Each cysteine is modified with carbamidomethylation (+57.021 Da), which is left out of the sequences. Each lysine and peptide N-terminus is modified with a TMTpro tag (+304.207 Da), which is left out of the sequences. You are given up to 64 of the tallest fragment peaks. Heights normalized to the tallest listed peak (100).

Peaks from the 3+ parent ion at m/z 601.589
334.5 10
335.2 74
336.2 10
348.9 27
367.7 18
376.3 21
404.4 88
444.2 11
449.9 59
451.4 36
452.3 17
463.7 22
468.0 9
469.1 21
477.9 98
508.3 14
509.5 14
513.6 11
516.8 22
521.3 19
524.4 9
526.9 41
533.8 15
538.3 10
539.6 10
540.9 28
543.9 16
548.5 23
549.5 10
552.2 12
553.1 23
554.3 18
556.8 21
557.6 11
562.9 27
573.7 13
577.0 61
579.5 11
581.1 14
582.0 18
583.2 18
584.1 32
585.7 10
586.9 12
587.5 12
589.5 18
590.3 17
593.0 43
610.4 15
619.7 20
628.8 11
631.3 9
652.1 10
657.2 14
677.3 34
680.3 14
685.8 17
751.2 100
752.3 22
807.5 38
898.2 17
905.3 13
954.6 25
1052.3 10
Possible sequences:
1. FSAS(+79.97)QFWDDCR | 95%
PTMs: phosphorylation on S4; Molecular formula: C70[13C]7H109N18[15N]2O26PS; Theoretical neutral mass: 1801.7456 Da; Taxon: Mus musculus; Peptide ends: one end was not made by the enzyme
Fragment assignments: 335.2 y2; 751.2 y5; 376.3 y5++; 898.2 y6; 513.6 y7++; 610.4 b3; 905.3 b5; 1052.3 b6; 526.9 b6++; 619.7 b7++; 677.3 b8++; 521.3 b2-H2O; 404.4 b5-H3PO4++; 477.9 b6-H3PO4++; 685.8 b9-H3PO4++; 449.9 y3 or y6++; 752.3 y5 M+1

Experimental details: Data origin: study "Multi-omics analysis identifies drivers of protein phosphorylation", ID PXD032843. The sample derives from Mus musculus. Urea lysis, reduction/alkylation, Lys-C/trypsin digestion, TMT16plex (heart, kidney) or TMT11plex (liver) labelling with pooled reference channel, Fe-NTA phosphopeptide enrichment; nanoLC on Orbitrap Eclipse/Lumos, SPS-MS3, FAIMS. Recorded for this sample: strain: Collaborative Cross strains (mixed in multiplex); material: kidney; treatment: fasted 6 hours; extract: Fe-NTA phosphopeptide enrichment; multiplexed samples: male and female mice of 58 Collaborative Cross strains plus pooled reference. The enzyme used for digestion was Lys-C. Fragmentation by CID. MS2 resolution: low (0.5 m/z tolerance).